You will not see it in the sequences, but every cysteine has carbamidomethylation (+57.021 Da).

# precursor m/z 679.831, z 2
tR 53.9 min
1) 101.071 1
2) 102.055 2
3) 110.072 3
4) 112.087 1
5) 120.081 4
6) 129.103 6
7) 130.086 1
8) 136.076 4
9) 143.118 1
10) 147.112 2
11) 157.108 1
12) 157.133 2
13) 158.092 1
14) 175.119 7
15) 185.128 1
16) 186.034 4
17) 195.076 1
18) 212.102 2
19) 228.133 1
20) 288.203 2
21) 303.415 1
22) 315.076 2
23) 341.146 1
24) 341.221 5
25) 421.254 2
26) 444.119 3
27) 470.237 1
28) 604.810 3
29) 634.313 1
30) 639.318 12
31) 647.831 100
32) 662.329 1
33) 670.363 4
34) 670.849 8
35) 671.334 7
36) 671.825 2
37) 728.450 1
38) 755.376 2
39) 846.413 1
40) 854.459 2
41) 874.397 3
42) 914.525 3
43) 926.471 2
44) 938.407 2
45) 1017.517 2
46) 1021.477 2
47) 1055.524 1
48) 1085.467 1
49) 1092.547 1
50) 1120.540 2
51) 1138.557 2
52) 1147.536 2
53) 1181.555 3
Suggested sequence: RM(+15.99)EVYNEFVR
Confidence: 90%
PTMs: oxidation on M2
Chemical formula: C59H91N17O18S
Monoisotopic mass: 1357.6449 Da
Intensity explained: 58%
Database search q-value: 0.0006
Protein: Probable ATP-dependent RNA helicase DDX10 (DDX10, Q13206)
Position in protein: 354-363
Order not fixed by the main ion series: R1-M2, V4-E7
Matched peaks:
- 175.119: y1 +R
- 421.254: y3 +FV
- 926.471: y7
- 1055.524: y8 +E
- 938.407: b7
- 1085.467: b8 +F
- 157.108: y1-H2O
- 158.092: y1-NH3
- 1138.557: y9-CH4SO
- 1021.477: b8-CH4SO
- 1120.540: b9-CH4SO
- 647.831: parent-CH4SO++
- 102.055: Imm-E
- 112.087: Imm-R-NH3
- 120.081: Imm-F
- 136.076: Imm-Y

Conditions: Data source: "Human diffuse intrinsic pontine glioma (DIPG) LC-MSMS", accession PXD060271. Sample: Homo sapiens. Recorded for this sample: material: cells; extract: anti-Flag immunoprecipitation. Cleavage enzyme: trypsin. Instrument = Q Exactive HF; fragmentation = HCD.